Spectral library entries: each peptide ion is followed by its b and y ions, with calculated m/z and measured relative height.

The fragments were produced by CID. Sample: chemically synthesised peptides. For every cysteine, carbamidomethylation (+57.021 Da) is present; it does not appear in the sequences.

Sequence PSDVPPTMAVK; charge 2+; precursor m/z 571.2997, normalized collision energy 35
• 185.092 / 2 b(2)+
• 246.181 / 1 y(2)+
• 275.157 / 1 y(5)++
• 300.119 / 18 b(3)+
• 317.218 / 1 y(3)+
• 323.683 / 1 y(6)++
• 372.210 / 5 y(7)++
• 399.187 / 37 b(4)+
• 421.744 / 1 y(8)++
• 448.259 / 1 y(4)+
• 479.257 / 1 y(9)++
• 496.240 / 3 b(5)+
• 522.773 / 1 y(10)++
• 549.307 / 1 y(5)+
• 593.293 / 1 b(6)+
• 646.359 / 4 y(6)+
• 694.341 / 1 b(7)+
• 743.412 / 100 y(7)+
• 825.381 / 1 b(8)+
• 842.480 / 6 y(8)+
• 896.418 / 1 b(9)+
• 957.507 / 11 y(9)+
• 995.487 / 3 b(10)+
• 1044.539 / 5 y(10)+

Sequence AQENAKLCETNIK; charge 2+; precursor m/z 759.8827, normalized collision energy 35
• 260.197 / 7 y(2)+
• 329.146 / 8 b(3)+
• 374.240 / 10 y(3)+
• 378.206 / 1 b(7)++
• 439.226 / 1 y(7)++
• 443.188 / 8 b(4)+
• 458.221 / 4 b(8)++
• 475.287 / 35 y(4)+
• 503.273 / 4 y(8)++
• 514.226 / 31 b(5)+
• 538.792 / 3 y(9)++
• 573.266 / 6 b(10)++
• 595.814 / 29 y(10)++
• 604.330 / 21 y(5)+
• 630.288 / 12 b(11)++
• 642.321 / 11 b(6)+
• 660.335 / 55 y(11)++
• 686.830 / 25 b(12)++
• 724.364 / 10 y(12)++
• 764.361 / 13 y(6)+
• 877.445 / 100 y(7)+
• 915.435 / 12 b(8)+
• 1005.540 / 61 y(8)+
• 1044.478 / 35 b(9)+
• 1076.577 / 30 y(9)+
• 1145.526 / 11 b(10)+
• 1190.620 / 24 y(10)+
• 1259.568 / 20 b(11)+
• 1319.662 / 26 y(11)+
• 1372.653 / 21 b(12)+

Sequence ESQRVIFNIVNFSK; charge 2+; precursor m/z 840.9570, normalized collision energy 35
• 234.145 / 1 y(2)+
• 345.140 / 5 b(3)+
• 381.213 / 26 y(3)+
• 411.229 / 2 y(7)++
• 484.764 / 8 y(8)++
• 487.756 / 12 b(8)++
• 495.256 / 44 y(4)+
• 501.242 / 12 b(4)+
• 541.306 / 4 y(9)++
• 544.298 / 15 b(9)++
• 590.840 / 3 y(10)++
• 593.833 / 11 b(10)++
• 594.325 / 34 y(5)+
• 600.310 / 18 b(5)+
• 650.854 / 3 b(11)++
• 668.890 / 12 y(11)++
• 707.409 / 21 y(6)+
• 713.394 / 52 b(6)+
• 724.388 / 33 b(12)++
• 732.920 / 8 y(12)++
• 776.436 / 92 y(13)++
• 821.452 / 25 y(7)+
• 860.462 / 33 b(7)+
• 968.520 / 34 y(8)+
• 974.505 / 36 b(8)+
• 1081.604 / 20 y(9)+
• 1087.589 / 56 b(9)+
• 1180.672 / 9 y(10)+
• 1186.658 / 100 b(10)+
• 1300.701 / 51 b(11)+
• 1336.774 / 4 y(11)+
• 1447.769 / 32 b(12)+
• 1464.832 / 1 y(12)+
• 1534.801 / 23 b(13)+
• 1551.864 / 2 y(13)+

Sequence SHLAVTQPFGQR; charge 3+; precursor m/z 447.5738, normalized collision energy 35
• 152.092 / 1 y(2)++
• 175.119 / 1 y(1)+
• 225.098 / 1 b(2)+
• 254.137 / 1 y(4)++
• 254.648 / 1 b(5)++
• 302.664 / 100 y(5)++
• 303.178 / 100 y(2)+
• 305.171 / 8 b(6)++
• 338.182 / 2 b(3)+
• 360.199 / 70 y(3)+
• 366.693 / 2 y(6)++
• 369.201 / 49 b(7)++
• 409.219 / 3 b(4)+
• 417.727 / 6 b(8)++
• 466.751 / 1 y(8)++
• 491.261 / 8 b(9)++
• 507.267 / 5 y(4)+
• 508.288 / 17 b(5)+
• 558.812 / 1 y(10)++
• 583.801 / 1 b(11)++
• 604.320 / 94 y(5)+
• 609.336 / 7 b(6)+
• 627.341 / 1 y(11)++
• 732.379 / 1 y(6)+
• 737.394 / 30 b(7)+
• 833.426 / 1 y(7)+
• 834.447 / 1 b(8)+

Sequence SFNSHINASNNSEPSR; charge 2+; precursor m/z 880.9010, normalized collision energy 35
• 262.151 / 1 y(2)+
• 349.151 / 2 b(3)+
• 359.204 / 28 y(3)+
• 436.183 / 2 b(4)+
• 436.206 / 2 b(8)++
• 488.246 / 4 y(4)+
• 538.242 / 1 y(10)++
• 573.242 / 21 b(5)+
• 575.278 / 8 y(5)+
• 637.281 / 3 b(12)++
• 663.313 / 19 y(12)++
• 686.326 / 42 b(6)+
• 689.321 / 9 y(6)+
• 706.829 / 10 y(13)++
• 750.329 / 3 b(14)++
• 763.851 / 18 y(14)++
• 800.369 / 19 b(7)+
• 803.364 / 13 y(7)+
• 837.385 / 8 y(15)++
• 871.406 / 45 b(8)+
• 890.396 / 30 y(8)+
• 958.438 / 5 b(9)+
• 961.433 / 34 y(9)+
• 1072.481 / 3 b(10)+
• 1075.476 / 100 y(10)+
• 1186.524 / 4 b(11)+
• 1188.560 / 49 y(11)+
• 1273.556 / 4 b(12)+
• 1325.619 / 8 y(12)+
• 1402.598 / 23 b(13)+
• 1412.651 / 3 y(13)+
• 1499.651 / 1 b(14)+
• 1526.694 / 2 y(14)+
• 1586.683 / 1 b(15)+

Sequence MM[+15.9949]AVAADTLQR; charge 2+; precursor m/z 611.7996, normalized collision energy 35
• 175.119 / 1 y(1)+
• 279.083 / 26 b(2)+
• 303.178 / 5 y(2)+
• 350.120 / 45 b(3)+
• 352.190 / 1 y(6)++
• 387.709 / 1 y(7)++
• 416.262 / 4 y(3)+
• 437.243 / 1 y(8)++
• 449.189 / 36 b(4)+
• 472.762 / 1 y(9)++
• 517.309 / 10 y(4)+
• 520.226 / 16 b(5)+
• 546.279 / 2 y(10)++
• 591.263 / 9 b(6)+
• 632.336 / 20 y(5)+
• 703.373 / 39 y(6)+
• 706.290 / 5 b(7)+
• 774.410 / 100 y(7)+
• 807.338 / 3 b(8)+
• 873.479 / 56 y(8)+
• 920.422 / 3 b(9)+
• 944.516 / 29 y(9)+
• 1048.480 / 5 b(10)+
• 1091.551 / 1 y(10)+

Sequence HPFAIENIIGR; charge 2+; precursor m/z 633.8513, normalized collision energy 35
• 232.140 / 1 y(2)+
• 235.119 / 44 b(2)+
• 345.224 / 2 y(3)+
• 382.187 / 1 b(3)+
• 453.224 / 1 b(4)+
• 458.309 / 1 y(4)+
• 516.795 / 1 y(9)++
• 518.285 / 1 b(9)++
• 565.322 / 97 y(10)++
• 572.352 / 5 y(5)+
• 695.351 / 2 b(6)+
• 701.394 / 6 y(6)+
• 809.394 / 1 b(7)+
• 814.478 / 6 y(7)+
• 885.515 / 29 y(8)+
• 922.478 / 1 b(8)+
• 1032.584 / 100 y(9)+
• 1035.562 / 3 b(9)+
• 1092.584 / 1 b(10)+
• 1129.636 / 11 y(10)+

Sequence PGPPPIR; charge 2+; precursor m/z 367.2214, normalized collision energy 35
• 155.081 / 6 b(2)+
• 175.119 / 1 y(1)+
• 241.658 / 2 y(4)++
• 252.134 / 2 b(3)+
• 288.203 / 1 y(2)+
• 290.184 / 100 y(5)++
• 318.695 / 2 y(6)++
• 349.187 / 2 b(4)+
• 385.256 / 3 y(3)+
• 446.240 / 1 b(5)+
• 482.309 / 12 y(4)+
• 559.324 / 1 b(6)+
• 579.361 / 11 y(5)+
• 636.383 / 11 y(6)+